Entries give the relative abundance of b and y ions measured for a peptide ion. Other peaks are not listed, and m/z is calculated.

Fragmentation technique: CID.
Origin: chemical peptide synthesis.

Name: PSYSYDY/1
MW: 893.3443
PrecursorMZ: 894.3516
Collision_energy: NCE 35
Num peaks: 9
297.108 2 y2
348.155 8 b3
435.187 13 b4
460.171 3 y3
547.203 3 y4
598.251 18 b5
710.267 12 y5
713.278 100 b6
797.299 2 y6

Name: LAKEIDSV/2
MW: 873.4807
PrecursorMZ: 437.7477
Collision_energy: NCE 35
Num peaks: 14
185.128 32 b2
205.118 24 y2
313.223 8 b3
320.145 22 y3
335.692 6 b6^2
379.208 54 b7^2
381.206 2 y7^2
442.266 2 b4
555.350 52 b5
562.272 8 y5
670.377 44 b6
690.367 100 y6
757.409 62 b7
761.404 30 y7

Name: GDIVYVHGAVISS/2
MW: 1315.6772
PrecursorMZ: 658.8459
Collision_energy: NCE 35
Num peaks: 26
193.082 8 y2
286.140 5 b3
306.166 12 y3
385.208 10 b4
405.234 7 y4
421.214 2 b8^2
456.732 4 b9^2
466.745 4 y9^2
506.267 14 b10^2
516.280 3 y10^2
533.293 2 y6
548.271 14 b5
562.809 70 b11^2
572.822 8 y11^2
606.325 100 b12^2
630.335 12 y12^2
647.340 4 b6
670.352 7 y7
769.420 9 y8
784.399 3 b7
841.420 1 b8
912.457 24 b9
932.484 18 y9
1011.526 77 b10
1031.552 5 y10
1124.610 96 b11

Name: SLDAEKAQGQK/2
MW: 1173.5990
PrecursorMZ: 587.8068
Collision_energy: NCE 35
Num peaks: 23
201.123 12 b2
275.171 2 y2
316.150 24 b3
330.195 3 y6^2
332.193 17 y3
387.187 8 b4
394.717 5 y7^2
422.214 4 b8^2
430.235 39 y8^2
460.251 14 y4
487.749 100 y9^2
516.230 12 b5
531.289 50 y5
544.291 11 y10^2
644.325 4 b6
659.383 46 y6
715.362 11 b7
788.426 37 y7
843.421 20 b8
859.463 29 y8
900.442 5 b9
974.490 47 y9
1028.501 16 b10

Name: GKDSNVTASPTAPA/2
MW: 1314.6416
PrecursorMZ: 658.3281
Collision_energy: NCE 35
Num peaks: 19
187.108 6 y2
258.145 4 y3
430.709 1 b9^2
456.245 21 y5
502.226 2 b5
529.759 8 b11^2
543.277 25 y6
601.294 23 b6
614.314 17 y7
629.817 3 y13^2
702.342 8 b7
715.362 18 y8
773.379 26 b8
814.430 3 y9
860.411 25 b9
957.464 1 b10
1058.511 8 b11
1129.548 100 b12
1130.532 45 y12

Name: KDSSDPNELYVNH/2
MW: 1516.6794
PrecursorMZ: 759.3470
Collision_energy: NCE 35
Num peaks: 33
244.129 3 b2
270.120 10 y2
331.161 2 b3
369.188 8 y3
372.662 1 b7^2
418.193 2 b4
437.183 1 b8^2
444.714 1 y7^2
493.241 2 y8^2
532.251 19 y4
533.220 70 b5
550.754 1 y9^2
575.257 3 b10^2
594.270 3 y10^2
624.791 3 b11^2
630.273 2 b6
637.786 2 y11^2
645.336 15 y5
681.812 1 b12^2
695.299 3 y12^2
744.316 5 b7
774.378 3 y6
873.358 13 b8
888.421 5 y7
985.474 100 y8
986.443 63 b9
1100.501 5 y9
1149.506 19 b10
1187.533 3 y10
1248.574 34 b11
1274.565 9 y11
1362.617 28 b12
1389.592 12 y12

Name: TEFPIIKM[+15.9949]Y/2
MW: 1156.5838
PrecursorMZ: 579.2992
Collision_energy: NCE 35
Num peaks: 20
182.081 5 y1
231.098 47 b2
329.117 8 y2
342.193 1 y5^2
378.166 33 b3
390.720 5 y6^2
415.245 3 b7^2
457.212 30 y3
464.254 75 y7^2
475.219 4 b4
488.762 24 b8^2
528.775 1 y8^2
570.296 59 y4
588.303 4 b5
683.380 7 y5
701.387 23 b6
780.432 100 y6
829.482 8 b7
927.501 47 y7
976.517 12 b8